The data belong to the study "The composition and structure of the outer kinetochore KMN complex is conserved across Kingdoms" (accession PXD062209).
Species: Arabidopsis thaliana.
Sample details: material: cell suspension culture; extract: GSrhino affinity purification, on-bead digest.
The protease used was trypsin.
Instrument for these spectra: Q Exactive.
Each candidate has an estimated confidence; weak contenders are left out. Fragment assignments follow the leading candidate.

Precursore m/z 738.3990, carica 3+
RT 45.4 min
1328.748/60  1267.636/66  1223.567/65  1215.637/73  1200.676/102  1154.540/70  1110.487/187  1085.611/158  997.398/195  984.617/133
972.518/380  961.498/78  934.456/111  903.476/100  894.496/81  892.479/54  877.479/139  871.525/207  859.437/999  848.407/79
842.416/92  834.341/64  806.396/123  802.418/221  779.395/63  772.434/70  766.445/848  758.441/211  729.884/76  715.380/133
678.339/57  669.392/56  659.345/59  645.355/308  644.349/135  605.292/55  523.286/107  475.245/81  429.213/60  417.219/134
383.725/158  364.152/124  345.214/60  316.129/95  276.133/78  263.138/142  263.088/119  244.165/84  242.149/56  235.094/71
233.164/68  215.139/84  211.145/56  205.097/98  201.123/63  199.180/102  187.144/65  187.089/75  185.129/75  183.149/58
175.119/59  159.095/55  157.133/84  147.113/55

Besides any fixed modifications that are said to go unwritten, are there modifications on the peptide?
Yes, it has oxidation on M11.

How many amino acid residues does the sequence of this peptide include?
It has 20 residues.

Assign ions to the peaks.
| m/z | ion |
|---|---|
| 147.113 | y1 +K |
| 244.165 | y2 +P |
| 345.214 | y3 +T |
| 669.392 | y6 +PQV |
| 766.445 | y7 +P |
| 383.725 | y7++ |
| 894.496 | y8 +Q |
| 877.479 | y16++ |
| 185.129 | b2 +AL |
| 659.345 | b6 |
| 772.434 | b7 +I |
| 903.476 | b8 +M |
| 157.133 | a2 |
| 417.219 | internal LGM[Oxidation]V |
| 523.286 | internal PPQVT |

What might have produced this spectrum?
#1 ALFQAQIMLGM[Oxidation]VQPPQVTPK (0.95)

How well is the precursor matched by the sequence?
The theoretical m/z is 738.3989, which gives an error of +0.2 ppm.

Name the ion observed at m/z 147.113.
The m/z 147.113 peak is y1, meaning the last residue (K), charge 1+.

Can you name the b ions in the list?
b2, b6, b7 and b8.